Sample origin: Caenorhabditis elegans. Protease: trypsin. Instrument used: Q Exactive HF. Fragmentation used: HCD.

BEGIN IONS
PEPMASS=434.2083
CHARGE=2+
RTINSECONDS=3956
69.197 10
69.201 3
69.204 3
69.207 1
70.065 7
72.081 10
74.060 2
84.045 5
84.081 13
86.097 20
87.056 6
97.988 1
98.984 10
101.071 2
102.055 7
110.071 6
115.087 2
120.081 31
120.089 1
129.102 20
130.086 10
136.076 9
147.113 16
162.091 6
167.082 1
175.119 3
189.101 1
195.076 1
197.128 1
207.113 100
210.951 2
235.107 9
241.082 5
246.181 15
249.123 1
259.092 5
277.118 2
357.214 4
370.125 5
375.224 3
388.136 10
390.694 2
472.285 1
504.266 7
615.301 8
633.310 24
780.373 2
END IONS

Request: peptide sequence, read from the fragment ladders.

Precursor m/z 434.2083, charge 2+, neutral mass 866.402 Da.

y ladder (C-terminus first), start = water + proton (19.018):
y1 147.113: +128.095 = K
y2 246.181: +99.068 = V
y3 375.224: +129.043 = E
y4 504.266: +129.042 = E
y5 633.310: +129.044 = E
y6 780.373: +147.063 = F
From the end of the y ladder to the whole peptide (MH+): 87.04 = S

The match is SFEEEVK (calculated mass 866.402 Da).

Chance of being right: 99%
Labelled peaks:
72.08: imm V
84.05: imm E-H2O
84.08: imm K-NH3
102.06: imm E
120.08: imm F
129.10: y1-H2O
130.09: y1-NH3
147.11: y1
207.11: a2
235.11: b2
241.08: int EE-H2O
246.18: y2
249.12: int FE-CO
259.09: int EE
277.12: int FE
357.21: y3-H2O
370.13: int EEE-H2O
375.22: y3
388.14: int EEE
390.69: y6^2
504.27: y4
615.30: y5-H2O
633.31: y5
780.37: y6